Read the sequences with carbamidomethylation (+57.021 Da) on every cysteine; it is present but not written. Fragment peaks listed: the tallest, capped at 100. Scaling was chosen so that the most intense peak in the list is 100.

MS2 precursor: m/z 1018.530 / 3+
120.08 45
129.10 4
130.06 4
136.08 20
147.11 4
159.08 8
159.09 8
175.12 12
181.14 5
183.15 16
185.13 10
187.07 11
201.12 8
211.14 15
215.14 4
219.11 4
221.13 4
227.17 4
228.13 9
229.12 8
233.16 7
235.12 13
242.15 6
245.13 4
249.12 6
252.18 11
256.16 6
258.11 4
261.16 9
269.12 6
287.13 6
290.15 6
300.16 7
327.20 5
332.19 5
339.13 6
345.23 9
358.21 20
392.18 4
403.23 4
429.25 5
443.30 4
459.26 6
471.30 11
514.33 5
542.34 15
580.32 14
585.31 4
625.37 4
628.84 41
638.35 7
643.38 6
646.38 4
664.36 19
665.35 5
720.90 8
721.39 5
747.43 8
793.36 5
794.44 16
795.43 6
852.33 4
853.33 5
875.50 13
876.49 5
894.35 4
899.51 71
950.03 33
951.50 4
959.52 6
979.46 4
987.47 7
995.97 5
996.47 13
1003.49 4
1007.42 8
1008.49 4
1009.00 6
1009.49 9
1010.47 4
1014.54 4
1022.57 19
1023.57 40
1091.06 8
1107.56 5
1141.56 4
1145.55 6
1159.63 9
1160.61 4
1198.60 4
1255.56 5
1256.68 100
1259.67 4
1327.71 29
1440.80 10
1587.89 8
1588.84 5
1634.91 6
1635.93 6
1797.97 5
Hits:
1. ATCLAAFLCFTPIFLAPHFQTTTVGIR (confidence 99%)
PTMs: only the fixed ones
Molecular formula: C142H217N35O36S2
Intensity explained: 65%
Source protein: Integrin alpha-11 (ITGA11, Q9UKX5)
Position in protein: 666-692
Precursor neutral mass: 3052.568 Da
Stretches of unproven order: A1-C9, P12-I13, T21-V24, G25-I26
What each peak is: 1256.68 is y11, 899.51 is y16^2+, 120.08 is immonium F, 628.84 is y11^2+, 1023.57 is y18^2+, 950.03 is y17^2+, 1327.71 is y12, 358.21 is PIF internal, 664.36 is y12^2+, 1022.57 is y9, 794.44 is y14^2+, 183.15 is PI-CO internal, 211.14 is PI internal, 542.34 is PIFLA internal, 580.32 is y10^2+, 875.50 is y8, 235.12 is PH internal, 175.12 is y1, 471.30 is PIFL internal, 185.13 is LA internal, 1440.80 is y13, 345.23 is y3, 261.16 is FL internal, 1159.63 is y10, 720.90 is y13^2+, 201.12 is TV internal, 1587.89 is y14, 747.43 is y7, 233.16 is FL-CO internal, 1145.55 is b20-NH3^2+, 290.15 is AAF internal, 249.12 is FT internal, 256.16 is LAA internal, 459.26 is FTPI internal, 332.19 is AFL internal, 429.25 is y8-H2O^2+, 221.13 is FT-CO internal, 219.11 is AF internal

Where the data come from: Material from Homo sapiens was analysed. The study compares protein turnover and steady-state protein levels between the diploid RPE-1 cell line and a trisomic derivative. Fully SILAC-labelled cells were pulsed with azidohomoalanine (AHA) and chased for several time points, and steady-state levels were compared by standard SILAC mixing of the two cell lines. Conditions of this sample: material: cells. Method used for fragmentation: HCD.